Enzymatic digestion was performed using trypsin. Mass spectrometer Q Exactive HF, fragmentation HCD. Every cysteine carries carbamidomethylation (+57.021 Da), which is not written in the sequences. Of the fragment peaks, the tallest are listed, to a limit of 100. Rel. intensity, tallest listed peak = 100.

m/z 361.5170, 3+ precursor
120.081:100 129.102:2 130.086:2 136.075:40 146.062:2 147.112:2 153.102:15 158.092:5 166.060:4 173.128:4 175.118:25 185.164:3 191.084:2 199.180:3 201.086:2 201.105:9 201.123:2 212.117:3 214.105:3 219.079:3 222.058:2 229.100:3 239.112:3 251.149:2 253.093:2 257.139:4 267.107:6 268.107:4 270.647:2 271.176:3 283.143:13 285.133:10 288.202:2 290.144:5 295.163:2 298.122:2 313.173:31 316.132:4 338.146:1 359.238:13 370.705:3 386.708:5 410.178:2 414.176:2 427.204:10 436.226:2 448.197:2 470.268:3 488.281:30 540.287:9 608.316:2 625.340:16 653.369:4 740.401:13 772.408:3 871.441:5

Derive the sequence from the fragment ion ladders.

A precursor at m/z 361.5170 with charge 3+ means a neutral mass of 1081.529 Da.

y ladder (C-terminus first), start = water + proton (19.018):
y1 175.118: +156.100 = R
y2 288.202: +113.084 = L/I
y3 359.238: +71.036 = A
y4 488.281: +129.043 = E
y5 625.340: +137.059 = H
y6 772.408: +147.068 = F
What remains between the final y ion and the whole peptide (MH+)? 310.13 = possibly F + Y

Sequence with mass gaps: {310.13}FHEALR. L stands for leucine or isoleucine, which have the same mass.

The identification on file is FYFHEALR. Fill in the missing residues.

The gap of 310.13 is FY, calculated 310.132.
Whole peptide: calculated 1081.535 Da, measured 1081.529.

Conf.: firm, 99%
Fragment matches:
ion	m/z
imm F	120.081
imm Y	136.075
y1-NH3	158.092
y1	175.118
int. EA	201.086
int. HE-CO	239.112
int. FH-CO	257.139
int. HE	267.107
y2-NH3	271.176
a2	283.143
int. FH	285.133
y2	288.202
y5²⁺	313.173
int. HEA	338.146
y3	359.238
y6²⁺	386.708
int. FHE	414.176
int. YFH	448.197
y4-H2O	470.268
y4	488.281
y5-NH3	608.316
y5	625.340
y6	772.408
Looks chimeric with: LPMSLLHDR, charge 3, m/z 361.20; its peaks: y2 290.144, y3 427.204, y4 540.287, y5 653.369, y6 740.401, y7 871.441